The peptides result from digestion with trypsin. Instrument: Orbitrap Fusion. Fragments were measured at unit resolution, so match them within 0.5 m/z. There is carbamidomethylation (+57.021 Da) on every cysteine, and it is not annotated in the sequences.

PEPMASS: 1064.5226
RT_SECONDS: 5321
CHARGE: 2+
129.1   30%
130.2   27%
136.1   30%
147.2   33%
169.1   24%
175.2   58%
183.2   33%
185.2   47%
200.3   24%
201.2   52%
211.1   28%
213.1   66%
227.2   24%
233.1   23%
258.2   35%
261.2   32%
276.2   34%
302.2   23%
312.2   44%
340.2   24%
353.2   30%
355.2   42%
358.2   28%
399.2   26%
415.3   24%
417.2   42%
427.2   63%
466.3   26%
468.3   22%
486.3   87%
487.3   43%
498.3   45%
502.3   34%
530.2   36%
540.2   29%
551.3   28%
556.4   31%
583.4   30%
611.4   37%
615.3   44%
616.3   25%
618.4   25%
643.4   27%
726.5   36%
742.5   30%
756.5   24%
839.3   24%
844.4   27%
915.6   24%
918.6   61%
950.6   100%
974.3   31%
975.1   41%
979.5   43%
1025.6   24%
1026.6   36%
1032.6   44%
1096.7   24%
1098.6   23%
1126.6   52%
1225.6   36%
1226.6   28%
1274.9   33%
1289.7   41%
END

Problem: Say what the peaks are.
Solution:
* 950.6 = y16²⁺
* 175.2 = y1
* 1126.6 = y9
* 201.2 = a2
* 979.5 = y8
* 417.2 = y3
* 1289.7 = y10
* 726.5 = b7
* 136.1 = immonium Y
* 540.2 = b5
* 211.1 = b2-H2O
* 844.4 = y14²⁺
* 399.2 = y3-H2O
* 618.4 = y5

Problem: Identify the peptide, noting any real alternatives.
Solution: DIPDVDALYFTM[+15.9949]LNSNKR
Assignment confidence: near certain

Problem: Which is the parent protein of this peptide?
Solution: Formyl-CoA:oxalate CoA-transferase (frc, I7G1A9), residues 76 to 93.

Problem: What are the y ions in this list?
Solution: y1, y3, y5, y8, y9, y10, y14 and y16.

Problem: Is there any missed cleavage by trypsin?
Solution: Missed after K17; count 1.

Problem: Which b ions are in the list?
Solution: b5 and b7.